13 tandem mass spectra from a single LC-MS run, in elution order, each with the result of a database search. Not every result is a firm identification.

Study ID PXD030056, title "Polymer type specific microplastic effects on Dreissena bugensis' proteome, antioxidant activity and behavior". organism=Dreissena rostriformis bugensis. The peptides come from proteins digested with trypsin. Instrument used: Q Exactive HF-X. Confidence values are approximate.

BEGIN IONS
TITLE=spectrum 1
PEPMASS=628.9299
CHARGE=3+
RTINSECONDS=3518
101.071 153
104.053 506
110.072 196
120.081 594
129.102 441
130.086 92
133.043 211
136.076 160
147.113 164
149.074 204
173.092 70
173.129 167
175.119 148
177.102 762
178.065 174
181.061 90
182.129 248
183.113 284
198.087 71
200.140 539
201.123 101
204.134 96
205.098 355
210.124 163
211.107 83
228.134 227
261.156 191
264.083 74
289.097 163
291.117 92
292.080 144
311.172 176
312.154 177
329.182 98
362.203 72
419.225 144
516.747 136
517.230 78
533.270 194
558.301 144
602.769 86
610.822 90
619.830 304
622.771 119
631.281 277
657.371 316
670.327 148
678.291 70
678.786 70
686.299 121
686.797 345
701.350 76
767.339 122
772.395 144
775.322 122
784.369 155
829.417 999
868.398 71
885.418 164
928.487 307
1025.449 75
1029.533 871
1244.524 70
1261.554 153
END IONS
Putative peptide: GFMC(+57.02)QGGDFTNHNGTGGK - 99%
Modifications: carbamidomethylation on C4 | Elemental formula: C77H113N25O27S2 | Matched intensity: 50% | Peptide ends: one end was not made by the enzyme
Assignments:
m/z 101.071: imm(Q)
m/z 104.053: imm(M)
m/z 110.072: imm(H)
m/z 120.081: imm(F)
m/z 129.102: y1-H2O
m/z 130.086: y1-NH3
m/z 133.043: imm(C(cam))
m/z 147.113: y1
m/z 173.092: y4-NH3^2
m/z 177.102: a2
m/z 204.134: y2
m/z 205.098: b2
m/z 261.156: y3
m/z 264.083: internal MC(+57.02)-CO
m/z 289.097: internal C(+57.02)Q
m/z 292.080: internal MC(+57.02)
m/z 362.203: y4
m/z 419.225: y5
m/z 516.747: y10^2
m/z 533.270: y6
m/z 602.769: y12^2
m/z 622.771: y13-NH3^2
m/z 631.281: y13^2
m/z 670.327: y7
m/z 686.299: y14-H2O^2
m/z 686.797: y14-NH3^2
m/z 767.339: y8-NH3
m/z 775.322: y15^2
m/z 784.369: y8
m/z 868.398: y9-NH3
m/z 885.418: y9
m/z 1244.524: y13-NH3
m/z 1261.554: y13

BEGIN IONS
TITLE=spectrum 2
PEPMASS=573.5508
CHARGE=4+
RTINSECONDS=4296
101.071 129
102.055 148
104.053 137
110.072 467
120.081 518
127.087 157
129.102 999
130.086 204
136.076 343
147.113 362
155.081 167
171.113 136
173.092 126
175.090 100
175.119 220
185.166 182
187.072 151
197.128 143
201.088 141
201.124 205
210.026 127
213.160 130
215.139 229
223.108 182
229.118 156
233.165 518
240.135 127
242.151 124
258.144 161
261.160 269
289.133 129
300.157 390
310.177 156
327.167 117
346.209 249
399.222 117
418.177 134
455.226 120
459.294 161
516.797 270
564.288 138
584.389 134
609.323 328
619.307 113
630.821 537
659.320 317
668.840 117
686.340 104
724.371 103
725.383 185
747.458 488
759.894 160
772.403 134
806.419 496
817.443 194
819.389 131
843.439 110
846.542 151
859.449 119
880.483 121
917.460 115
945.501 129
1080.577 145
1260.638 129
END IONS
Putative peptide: C(+57.02)KELGALAMVHAENGHLIAQK with an M+1 precursor - 99%
Modifications: carbamidomethylation on C1 | Elemental formula: C98H164N30O29S2 | Matched intensity: 37%
Assignments:
m/z 101.071: imm(Q)
m/z 102.055: imm(E)
m/z 104.053: imm(M)
m/z 110.072: imm(H)
m/z 129.102: y1-H2O
m/z 130.086: y1-NH3
m/z 147.113: y1
m/z 242.151: internal LGA
m/z 258.144: y2-NH3
m/z 289.133: b2
m/z 300.157: internal ELG
m/z 346.209: y3
m/z 418.177: b3
m/z 459.294: y4
m/z 609.323: y11^2
m/z 659.320: b6
m/z 724.371: y13^2
m/z 759.894: y14^2
m/z 772.403: b7
m/z 843.439: b8
m/z 1080.577: y10

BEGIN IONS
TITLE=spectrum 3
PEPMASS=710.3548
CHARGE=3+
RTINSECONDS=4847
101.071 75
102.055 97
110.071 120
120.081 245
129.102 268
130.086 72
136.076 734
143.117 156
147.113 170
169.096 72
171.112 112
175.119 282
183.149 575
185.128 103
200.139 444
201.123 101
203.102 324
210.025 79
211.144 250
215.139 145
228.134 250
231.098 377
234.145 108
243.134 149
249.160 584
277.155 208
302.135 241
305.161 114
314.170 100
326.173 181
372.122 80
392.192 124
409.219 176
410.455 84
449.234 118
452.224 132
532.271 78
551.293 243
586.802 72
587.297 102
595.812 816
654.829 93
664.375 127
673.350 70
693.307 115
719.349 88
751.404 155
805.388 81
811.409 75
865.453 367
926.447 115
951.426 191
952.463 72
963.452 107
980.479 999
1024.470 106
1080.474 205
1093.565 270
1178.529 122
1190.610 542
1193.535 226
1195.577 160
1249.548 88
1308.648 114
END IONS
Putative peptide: none found

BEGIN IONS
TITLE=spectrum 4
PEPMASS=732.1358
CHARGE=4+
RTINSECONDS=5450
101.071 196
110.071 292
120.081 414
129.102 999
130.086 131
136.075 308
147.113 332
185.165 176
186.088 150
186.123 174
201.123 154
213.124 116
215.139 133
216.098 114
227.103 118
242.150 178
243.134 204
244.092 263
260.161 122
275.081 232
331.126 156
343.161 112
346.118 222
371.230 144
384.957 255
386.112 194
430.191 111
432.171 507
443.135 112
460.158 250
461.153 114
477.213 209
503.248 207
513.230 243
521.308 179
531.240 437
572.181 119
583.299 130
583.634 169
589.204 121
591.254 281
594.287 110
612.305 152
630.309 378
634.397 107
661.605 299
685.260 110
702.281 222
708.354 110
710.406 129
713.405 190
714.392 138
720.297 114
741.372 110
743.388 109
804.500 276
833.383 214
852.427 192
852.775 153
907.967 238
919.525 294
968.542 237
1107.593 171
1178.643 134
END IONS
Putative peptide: KIEPELTGKDPVSTHDASTN(+0.98)GLINFIK - 90%
Modifications: deamidation on N20 | Elemental formula: C129H209N33O44 | Matched intensity: 33%
Assignments:
m/z 110.071: imm(H)
m/z 120.081: imm(F)
m/z 129.102: y1-H2O
m/z 130.086: y1-NH3
m/z 147.113: y1
m/z 371.230: b3
m/z 521.308: y4
m/z 583.299: b16^3
m/z 583.634: b16^3 M+1
m/z 634.397: y5
m/z 710.406: b6
m/z 804.500: y7
m/z 852.427: y24^3
m/z 907.967: y17^2
m/z 919.525: y8
m/z 1107.593: y10
m/z 1178.643: y11

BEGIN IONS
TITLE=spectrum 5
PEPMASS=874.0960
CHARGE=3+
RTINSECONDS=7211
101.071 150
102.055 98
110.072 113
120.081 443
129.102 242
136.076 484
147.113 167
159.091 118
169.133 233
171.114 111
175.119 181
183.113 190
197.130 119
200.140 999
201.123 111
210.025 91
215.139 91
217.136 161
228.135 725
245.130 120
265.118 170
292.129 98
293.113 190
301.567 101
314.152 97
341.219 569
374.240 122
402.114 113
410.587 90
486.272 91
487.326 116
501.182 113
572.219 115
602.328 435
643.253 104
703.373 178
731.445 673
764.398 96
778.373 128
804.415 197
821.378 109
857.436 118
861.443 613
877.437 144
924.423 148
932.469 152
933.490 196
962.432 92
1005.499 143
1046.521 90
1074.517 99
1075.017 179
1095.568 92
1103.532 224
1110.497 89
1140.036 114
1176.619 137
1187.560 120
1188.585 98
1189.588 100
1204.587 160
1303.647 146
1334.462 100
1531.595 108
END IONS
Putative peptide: NLIMSGYSPEHDVSGVSDPFLQVK with an M+1 precursor - 99%
Modifications: none | Elemental formula: C116H179N29O38S | Matched intensity: 52%
Assignments:
m/z 101.071: imm(Q)
m/z 102.055: imm(E)
m/z 110.072: imm(H)
m/z 120.081: imm(F)
m/z 129.102: y1-H2O
m/z 136.076: imm(Y)
m/z 147.113: y1
m/z 200.140: a2
m/z 217.136: internal IM-CO
m/z 228.135: b2
m/z 245.130: internal IM
m/z 341.219: b3
m/z 374.240: y3
m/z 486.272: internal PFLQ
m/z 487.326: y4
m/z 731.445: y6
m/z 764.398: y14^2
m/z 877.437: y16^2
m/z 933.490: y8
m/z 1074.517: y20^2
m/z 1075.017: y20^2 M+1
m/z 1140.036: y21^2
m/z 1176.619: y11
m/z 1187.560: b22^2

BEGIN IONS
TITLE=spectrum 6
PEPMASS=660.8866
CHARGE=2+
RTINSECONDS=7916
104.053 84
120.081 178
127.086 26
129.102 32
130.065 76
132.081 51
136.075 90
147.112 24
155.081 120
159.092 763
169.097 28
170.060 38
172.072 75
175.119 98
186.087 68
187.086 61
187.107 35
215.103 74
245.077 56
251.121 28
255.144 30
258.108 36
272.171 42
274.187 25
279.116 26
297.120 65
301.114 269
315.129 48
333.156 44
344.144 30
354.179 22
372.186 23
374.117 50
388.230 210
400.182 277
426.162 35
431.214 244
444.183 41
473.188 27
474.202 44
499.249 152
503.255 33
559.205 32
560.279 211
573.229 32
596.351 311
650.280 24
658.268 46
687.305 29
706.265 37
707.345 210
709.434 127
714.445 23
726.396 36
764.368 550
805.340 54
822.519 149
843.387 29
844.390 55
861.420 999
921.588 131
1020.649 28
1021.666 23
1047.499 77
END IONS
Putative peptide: (+43.01)-GAEVVLIPAGVPR - 85%
Modifications: carbamylation on the N-terminus | Elemental formula: C59H101N17O17 | Matched intensity: 24%
Assignments:
m/z 172.072: b2
m/z 175.119: y1
m/z 255.144: y2-NH3
m/z 272.171: y2
m/z 301.114: b3
m/z 372.186: a4
m/z 400.182: b4
m/z 499.249: b5
m/z 596.351: y6
m/z 709.434: y7
m/z 822.519: y8
m/z 921.588: y9
m/z 1020.649: y10

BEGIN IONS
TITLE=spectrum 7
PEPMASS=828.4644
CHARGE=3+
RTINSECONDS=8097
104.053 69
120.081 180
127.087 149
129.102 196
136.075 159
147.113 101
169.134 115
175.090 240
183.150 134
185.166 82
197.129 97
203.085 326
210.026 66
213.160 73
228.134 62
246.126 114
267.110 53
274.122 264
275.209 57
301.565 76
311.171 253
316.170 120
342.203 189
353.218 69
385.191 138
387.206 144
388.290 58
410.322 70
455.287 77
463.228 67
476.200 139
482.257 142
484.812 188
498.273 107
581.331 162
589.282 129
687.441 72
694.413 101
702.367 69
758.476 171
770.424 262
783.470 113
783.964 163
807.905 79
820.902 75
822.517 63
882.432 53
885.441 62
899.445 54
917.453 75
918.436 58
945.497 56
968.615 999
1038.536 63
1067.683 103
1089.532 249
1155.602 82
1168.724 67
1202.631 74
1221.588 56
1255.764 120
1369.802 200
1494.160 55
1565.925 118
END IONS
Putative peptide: AMIC(+57.02)IITNPVNSTVPIAAEVLKK with an M+1 precursor - 99%
Modifications: carbamidomethylation on C4 | Elemental formula: C110H192N28O32S2 | Matched intensity: 66%
Assignments:
m/z 104.053: imm(M)
m/z 129.102: y1-H2O
m/z 147.113: y1
m/z 169.134: internal PV-CO
m/z 175.090: a2
m/z 185.166: internal VL-CO
m/z 197.129: internal PV
m/z 203.085: b2
m/z 213.160: internal VL
m/z 246.126: internal IC(+57.02)-CO
m/z 274.122: internal IC(+57.02)
m/z 275.209: y2
m/z 311.171: internal NPV
m/z 316.170: b3
m/z 342.203: internal EVL
m/z 353.218: internal PIAA
m/z 387.206: internal IC(+57.02)I
m/z 388.290: y3
m/z 476.200: b4
m/z 484.812: y9^2
m/z 581.331: internal PIAAEV
m/z 589.282: b5
m/z 687.441: y6
m/z 702.367: b6
m/z 758.476: y7
m/z 783.470: y15^2
m/z 783.964: y15^2 M+1
m/z 899.445: b8-H2O
m/z 917.453: b8
m/z 968.615: y9
m/z 1067.683: y10
m/z 1168.724: y11
m/z 1255.764: y12
m/z 1369.802: y13
m/z 1565.925: y15

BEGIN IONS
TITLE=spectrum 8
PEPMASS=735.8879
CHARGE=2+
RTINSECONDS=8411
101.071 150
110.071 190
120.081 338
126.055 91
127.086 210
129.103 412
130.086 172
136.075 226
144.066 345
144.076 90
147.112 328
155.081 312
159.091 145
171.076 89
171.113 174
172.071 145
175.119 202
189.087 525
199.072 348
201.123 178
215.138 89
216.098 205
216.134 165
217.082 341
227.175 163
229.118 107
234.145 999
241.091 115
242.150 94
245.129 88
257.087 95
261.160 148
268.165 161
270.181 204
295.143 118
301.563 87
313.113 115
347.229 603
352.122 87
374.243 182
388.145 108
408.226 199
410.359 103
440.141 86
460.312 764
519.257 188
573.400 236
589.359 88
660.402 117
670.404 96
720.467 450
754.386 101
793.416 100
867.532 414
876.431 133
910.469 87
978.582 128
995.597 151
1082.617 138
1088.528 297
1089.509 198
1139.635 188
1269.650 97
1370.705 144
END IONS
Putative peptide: DTNGSQFFILLSK with an M+1 precursor - 99%
Modifications: none | Elemental formula: C67H104N16O21 | Matched intensity: 62%
Assignments:
m/z 101.071: imm(Q)
m/z 120.081: imm(F)
m/z 129.103: y1-H2O
m/z 130.086: y1-NH3
m/z 144.076: internal NG-CO
m/z 147.112: y1
m/z 172.071: internal NG
m/z 189.087: a2
m/z 199.072: b2-H2O
m/z 201.123: internal LS
m/z 216.098: internal TN
m/z 216.134: y2-H2O
m/z 217.082: b2
m/z 227.175: internal IL
m/z 234.145: y2
m/z 261.160: internal FI
m/z 295.143: internal FF
m/z 313.113: b3-H2O
m/z 347.229: y3
m/z 374.243: internal FIL
m/z 388.145: b4
m/z 408.226: internal FFI
m/z 460.312: y4
m/z 573.400: y5
m/z 720.467: y6
m/z 867.532: y7
m/z 995.597: y8
m/z 1082.617: y9
m/z 1139.635: y10

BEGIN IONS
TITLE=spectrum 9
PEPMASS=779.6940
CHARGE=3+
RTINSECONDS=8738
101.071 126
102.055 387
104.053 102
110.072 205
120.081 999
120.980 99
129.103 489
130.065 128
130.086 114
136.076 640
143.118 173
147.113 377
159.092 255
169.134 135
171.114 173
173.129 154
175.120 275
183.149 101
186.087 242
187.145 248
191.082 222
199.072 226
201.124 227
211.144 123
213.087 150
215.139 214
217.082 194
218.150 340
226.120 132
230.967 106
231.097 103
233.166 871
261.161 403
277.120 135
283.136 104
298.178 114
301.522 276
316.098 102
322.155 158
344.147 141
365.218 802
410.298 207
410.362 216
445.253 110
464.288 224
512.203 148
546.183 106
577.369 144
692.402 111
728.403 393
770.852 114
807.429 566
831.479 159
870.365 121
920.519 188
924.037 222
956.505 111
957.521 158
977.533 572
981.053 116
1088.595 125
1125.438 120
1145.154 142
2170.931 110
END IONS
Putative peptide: FIFEGM(+15.99)EESGSEGLDDLVFAK with an M+1 precursor - 99%
Modifications: oxidation on M6 | Elemental formula: C104H154N22O37S | Matched intensity: 54%
Assignments:
m/z 102.055: imm(E)
m/z 104.053: imm(M)
m/z 120.081: imm(F)
m/z 129.103: y1-H2O
m/z 130.086: y1-NH3
m/z 143.118: internal GL-CO
m/z 147.113: y1
m/z 171.114: internal GL
m/z 199.072: internal ES-H2O
m/z 201.124: y2-NH3
m/z 217.082: internal ES
m/z 218.150: y2
m/z 233.166: a2
m/z 261.161: b2
m/z 277.120: internal FE
m/z 344.147: internal LDD
m/z 365.218: y3
m/z 464.288: y4
m/z 577.369: y5
m/z 692.402: y6
m/z 807.429: y7
m/z 870.365: b7
m/z 920.519: y8
m/z 977.533: y9

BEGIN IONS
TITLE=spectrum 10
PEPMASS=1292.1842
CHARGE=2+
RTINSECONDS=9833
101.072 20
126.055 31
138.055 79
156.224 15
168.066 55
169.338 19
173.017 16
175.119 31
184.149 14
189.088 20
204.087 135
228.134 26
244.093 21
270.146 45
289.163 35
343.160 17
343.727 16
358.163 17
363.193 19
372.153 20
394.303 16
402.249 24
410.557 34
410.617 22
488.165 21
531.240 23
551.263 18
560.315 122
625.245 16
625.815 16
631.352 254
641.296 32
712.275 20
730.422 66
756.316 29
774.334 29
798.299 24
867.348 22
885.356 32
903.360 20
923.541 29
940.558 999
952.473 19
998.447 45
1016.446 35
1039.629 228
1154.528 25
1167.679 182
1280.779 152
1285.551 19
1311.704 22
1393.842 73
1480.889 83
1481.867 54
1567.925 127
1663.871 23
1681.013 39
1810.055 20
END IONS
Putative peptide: unidentified

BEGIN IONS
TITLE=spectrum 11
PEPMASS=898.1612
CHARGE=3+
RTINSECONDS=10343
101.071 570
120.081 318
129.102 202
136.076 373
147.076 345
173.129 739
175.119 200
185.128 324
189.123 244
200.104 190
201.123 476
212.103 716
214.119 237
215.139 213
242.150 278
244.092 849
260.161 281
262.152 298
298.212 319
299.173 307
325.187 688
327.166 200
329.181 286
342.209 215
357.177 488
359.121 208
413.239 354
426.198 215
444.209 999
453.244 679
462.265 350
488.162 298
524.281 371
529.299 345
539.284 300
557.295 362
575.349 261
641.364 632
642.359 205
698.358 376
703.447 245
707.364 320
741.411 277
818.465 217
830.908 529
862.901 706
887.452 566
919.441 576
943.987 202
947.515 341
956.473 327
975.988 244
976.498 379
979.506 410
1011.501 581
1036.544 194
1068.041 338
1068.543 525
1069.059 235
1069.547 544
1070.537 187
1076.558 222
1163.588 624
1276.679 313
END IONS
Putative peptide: NDEELNKLLSGVTIAQGGVLPNIQAV - 90%
Modifications: none | Elemental formula: C117H198N32O40 | Matched intensity: 17% | Peptide ends: one end was not made by the enzyme
Assignments:
m/z 101.071: imm(Q)
m/z 189.123: y2
m/z 299.173: y3-H2O
m/z 359.121: b3
m/z 413.239: y4-NH3
m/z 488.162: b4
m/z 641.364: y6
m/z 698.358: b13-H2O^2
m/z 707.364: b13^2
m/z 956.473: b8
m/z 1069.547: b9

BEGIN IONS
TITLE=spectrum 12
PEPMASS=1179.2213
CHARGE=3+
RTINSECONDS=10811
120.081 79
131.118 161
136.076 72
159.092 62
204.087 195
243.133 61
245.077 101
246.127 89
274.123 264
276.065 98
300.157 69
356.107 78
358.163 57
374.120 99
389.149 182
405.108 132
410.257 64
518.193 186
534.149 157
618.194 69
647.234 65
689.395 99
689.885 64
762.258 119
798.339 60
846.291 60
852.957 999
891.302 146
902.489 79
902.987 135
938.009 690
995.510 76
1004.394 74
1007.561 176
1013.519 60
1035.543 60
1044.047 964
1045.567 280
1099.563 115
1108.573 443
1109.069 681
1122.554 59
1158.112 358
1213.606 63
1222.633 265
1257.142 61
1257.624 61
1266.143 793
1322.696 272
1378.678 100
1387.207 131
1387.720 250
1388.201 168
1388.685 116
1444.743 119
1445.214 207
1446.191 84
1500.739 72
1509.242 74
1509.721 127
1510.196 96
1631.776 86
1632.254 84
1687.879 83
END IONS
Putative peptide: LC(+57.02)DEEDELSEVEPDAVPTEVRDWLALTFTR with an M+1 precursor - 99%
Modifications: carbamidomethylation on C2 | Elemental formula: C153H236N38O56S | Matched intensity: 81%
Assignments:
m/z 120.081: imm(F)
m/z 159.092: imm(W)
m/z 243.133: internal EL
m/z 245.077: internal DE
m/z 246.127: a2
m/z 274.123: b2
m/z 276.065: internal C(+57.02)D
m/z 356.107: internal DEE-H2O
m/z 358.163: internal DEL
m/z 374.120: internal DEE
m/z 389.149: b3
m/z 405.108: internal C(+57.02)DE
m/z 518.193: b4
m/z 534.149: internal C(+57.02)DEE
m/z 647.234: b5
m/z 689.395: y11^2
m/z 762.258: b6
m/z 852.957: y14^2
m/z 891.302: b7
m/z 902.489: y15^2
m/z 902.987: y15^2 M+1
m/z 938.009: y16^2
m/z 995.510: y17^2
m/z 1004.394: b8
m/z 1007.561: y8
m/z 1035.543: y18-NH3^2
m/z 1044.047: y18^2
m/z 1099.563: y19-H2O^2
m/z 1108.573: y19^2
m/z 1109.069: y19^2 M+1
m/z 1158.112: y20^2
m/z 1213.606: y21-H2O^2
m/z 1222.633: y21^2
m/z 1257.142: y22-H2O^2
m/z 1257.624: y22-NH3^2
m/z 1266.143: y22^2
m/z 1322.696: y23^2
m/z 1378.678: y24-NH3^2
m/z 1387.207: y24^2
m/z 1387.720: y24^2 M+1
m/z 1444.743: y25^2
m/z 1500.739: y26-NH3^2
m/z 1509.242: y26^2
m/z 1687.879: y14-NH3

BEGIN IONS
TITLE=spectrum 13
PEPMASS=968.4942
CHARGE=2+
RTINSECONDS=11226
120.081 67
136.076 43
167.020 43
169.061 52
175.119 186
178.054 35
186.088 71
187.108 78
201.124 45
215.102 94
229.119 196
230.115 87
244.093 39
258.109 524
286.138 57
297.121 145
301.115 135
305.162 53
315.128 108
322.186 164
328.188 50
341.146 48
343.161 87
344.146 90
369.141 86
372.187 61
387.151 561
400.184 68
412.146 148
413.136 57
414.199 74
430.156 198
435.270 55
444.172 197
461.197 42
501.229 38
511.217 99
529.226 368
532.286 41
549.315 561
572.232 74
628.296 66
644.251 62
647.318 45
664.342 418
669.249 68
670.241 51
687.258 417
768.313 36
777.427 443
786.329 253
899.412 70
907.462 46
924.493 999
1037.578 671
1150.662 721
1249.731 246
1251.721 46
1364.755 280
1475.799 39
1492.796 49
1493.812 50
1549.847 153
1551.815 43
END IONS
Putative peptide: unassigned